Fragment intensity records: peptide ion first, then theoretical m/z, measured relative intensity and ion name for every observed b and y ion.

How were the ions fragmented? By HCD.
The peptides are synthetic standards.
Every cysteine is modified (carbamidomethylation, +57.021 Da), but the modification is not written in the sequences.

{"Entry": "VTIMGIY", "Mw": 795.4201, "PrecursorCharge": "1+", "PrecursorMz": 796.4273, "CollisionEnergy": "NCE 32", "productMz": [182.081,201.123,295.165,314.207,352.187,445.248,483.227,502.269,596.311,615.353], "intensity": [0.50,1.00,0.67,0.89,0.28,0.17,0.44,0.94,0.11,0.17], "ann": ["y1","b2","y2","b3","y3","b4","y4","b5","y5","b6"]}

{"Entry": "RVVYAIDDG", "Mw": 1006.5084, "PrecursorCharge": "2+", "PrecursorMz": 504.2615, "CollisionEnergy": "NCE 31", "productMz": [191.066,256.177,295.176,306.093,355.245,419.177,518.309,589.346,702.430,817.457,932.484], "intensity": [0.29,0.01,0.03,0.13,0.11,0.02,0.21,1.00,0.51,0.46,0.02], "ann": ["y2","b2","b5++","y3","b3","y4","b4","b5","b6","b7","b8"]}

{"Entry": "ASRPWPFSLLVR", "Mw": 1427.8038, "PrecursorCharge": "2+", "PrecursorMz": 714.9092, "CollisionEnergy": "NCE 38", "productMz": [159.076,175.119,315.178,387.271,416.258,465.235,587.388,598.310,627.853,734.456,831.509,929.463,1017.588,1042.547,1114.641,1155.631,1254.699], "intensity": [0.06,0.91,0.54,0.08,0.06,0.13,0.06,0.14,0.09,0.08,0.88,0.19,0.11,0.21,1.00,0.19,0.12], "ann": ["b2","y1","b3","y3","y7++","b8++","y5","b5","b11++","y6","y7","b8","y8","b9","y9","b10","b11"]}